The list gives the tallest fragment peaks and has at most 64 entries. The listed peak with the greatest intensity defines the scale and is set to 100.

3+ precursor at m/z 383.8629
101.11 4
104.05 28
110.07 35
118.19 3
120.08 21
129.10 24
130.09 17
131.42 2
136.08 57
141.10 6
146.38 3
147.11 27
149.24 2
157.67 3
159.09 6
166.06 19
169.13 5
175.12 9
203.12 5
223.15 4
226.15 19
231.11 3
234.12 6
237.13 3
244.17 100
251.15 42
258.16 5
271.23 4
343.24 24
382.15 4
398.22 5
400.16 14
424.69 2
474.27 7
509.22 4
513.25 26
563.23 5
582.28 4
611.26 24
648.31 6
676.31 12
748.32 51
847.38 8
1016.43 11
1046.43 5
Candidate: IHFDYMVPK (confident)
Modifications: none
Error: -1.7 ppm
Share of listed intensity explained: 69%
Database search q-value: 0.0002
Order not fixed by the main ion series: I1-H2
Explained peaks:
y1	147.11
y2	244.17
y3	343.24
y4	474.27
b2	251.15
b3	398.22
b4	513.25
b5	676.31
y1-H2O	129.10
y1-NH3	130.09
y2-H2O	226.15
a2	223.15
int(HFD)	400.16
Imm-K	101.11
Imm-M	104.05
Imm-H	110.07
Imm-F	120.08
Imm-Y	136.08

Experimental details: Organism: Drosophila melanogaster. Sample conditions: strain: w1118; material: sperm from seminal vesicles; time: 7 days old; medium: cornmeal medium. Enzymatic digestion was performed using trypsin. These spectra were measured on Q Exactive.